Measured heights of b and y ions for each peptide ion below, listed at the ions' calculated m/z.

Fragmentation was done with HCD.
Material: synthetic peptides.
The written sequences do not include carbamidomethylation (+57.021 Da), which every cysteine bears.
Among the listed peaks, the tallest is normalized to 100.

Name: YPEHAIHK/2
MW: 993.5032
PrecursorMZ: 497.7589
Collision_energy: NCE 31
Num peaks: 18
147.1128 54 y(1)+
261.1234 9 b(2)+
284.1717 16 y(2)+
299.6346 1 b(5)++
303.1795 7 y(5)++
356.1767 12 b(6)++
367.7008 10 y(6)++
390.1660 13 b(3)+
397.2558 9 y(3)+
416.2272 100 y(7)++
424.7061 2 b(7)++
468.2929 22 y(4)+
527.2249 10 b(4)+
605.3518 25 y(5)+
711.3461 14 b(6)+
734.3944 40 y(6)+
831.4471 27 y(7)+
848.4050 16 b(7)+

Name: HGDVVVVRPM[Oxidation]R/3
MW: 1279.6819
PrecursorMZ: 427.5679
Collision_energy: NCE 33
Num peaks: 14
175.1190 98 y(1)+
195.0876 100 b(2)+
310.1146 54 b(3)+
337.6920 5 y(5)++
409.1830 86 b(4)+
419.2071 22 y(3)+
431.7483 22 b(8)++
436.7604 7 y(7)++
486.2946 33 y(8)++
508.2514 96 b(5)+
543.8080 10 y(9)++
553.7924 8 b(10)++
572.3188 79 y(10)++
706.3882 19 b(7)+

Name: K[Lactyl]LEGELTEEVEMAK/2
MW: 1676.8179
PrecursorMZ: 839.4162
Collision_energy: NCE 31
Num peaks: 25
147.1128 53 y(1)+
218.1499 21 y(2)+
314.2074 100 b(2)+
349.1904 16 y(3)+
443.2500 79 b(3)+
478.2330 40 y(4)+
486.7478 2 b(8)++
525.2628 1 y(9)++
551.2692 3 b(9)++
577.3014 14 y(5)+
600.8033 3 b(10)++
618.2949 5 y(11)++
629.3141 18 b(5)+
706.3440 19 y(6)+
730.8449 8 b(12)++
742.3981 11 b(6)+
835.3866 22 y(7)+
936.4343 48 y(8)+
972.4884 9 b(8)+
1049.5183 12 y(9)+
1178.5609 9 y(10)+
1235.5824 40 y(11)+
1364.6250 41 y(12)+
1460.6825 3 b(12)+
1477.7091 10 y(13)+

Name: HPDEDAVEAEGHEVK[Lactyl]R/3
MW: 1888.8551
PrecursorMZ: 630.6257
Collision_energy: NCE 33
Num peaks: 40
175.1190 46 y(1)+
235.1190 66 b(2)+
240.0979 18 b(4)++
370.7061 45 y(5)++
375.2350 15 y(2)+
382.6641 4 b(7)++
399.2169 43 y(6)++
447.1854 3 b(8)++
463.7382 10 y(7)++
474.3035 45 y(3)+
479.1885 4 b(4)+
499.2567 25 y(8)++
563.7780 13 y(9)++
594.2155 8 b(5)+
603.3461 74 y(4)+
613.3122 8 y(10)++
644.2654 5 b(12)++
648.8307 15 y(11)++
665.2526 44 b(6)+
706.3442 11 y(12)++
708.7867 5 b(13)++
740.4050 35 y(5)+
764.3210 32 b(7)+
770.8655 24 y(13)++
797.4265 100 y(6)+
828.3790 31 y(14)++
858.3790 11 b(15)++
876.9054 56 y(15)++
893.3635 27 b(8)+
926.4690 57 y(7)+
964.4007 9 b(9)+
997.5061 64 y(8)+
1093.4432 7 b(10)+
1126.5487 68 y(9)+
1150.4647 11 b(11)+
1225.6172 23 y(10)+
1296.6543 10 y(11)+
1411.6812 7 y(12)+
1540.7238 4 y(13)+
1655.7507 3 y(14)+

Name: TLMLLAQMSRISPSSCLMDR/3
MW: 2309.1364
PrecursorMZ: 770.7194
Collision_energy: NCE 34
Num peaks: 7
175.1190 100 y(1)+
215.1390 19 b(2)+
290.1459 20 y(2)+
346.1795 4 b(3)+
459.2636 7 b(4)+
771.4433 50 b(7)+
781.3331 10 y(6)+

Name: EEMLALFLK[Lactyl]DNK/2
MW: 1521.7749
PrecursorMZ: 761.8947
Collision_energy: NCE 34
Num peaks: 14
147.1128 12 y(1)+
259.0925 100 b(2)+
261.1557 38 y(2)+
376.1827 27 y(3)+
390.1329 30 b(3)+
503.2170 7 b(4)+
574.2542 5 b(5)+
576.2988 56 y(4)+
689.3828 46 y(5)+
836.4512 61 y(6)+
949.5353 57 y(7)+
1020.5724 78 y(8)+
1133.6565 22 y(9)+
1264.6970 14 y(10)+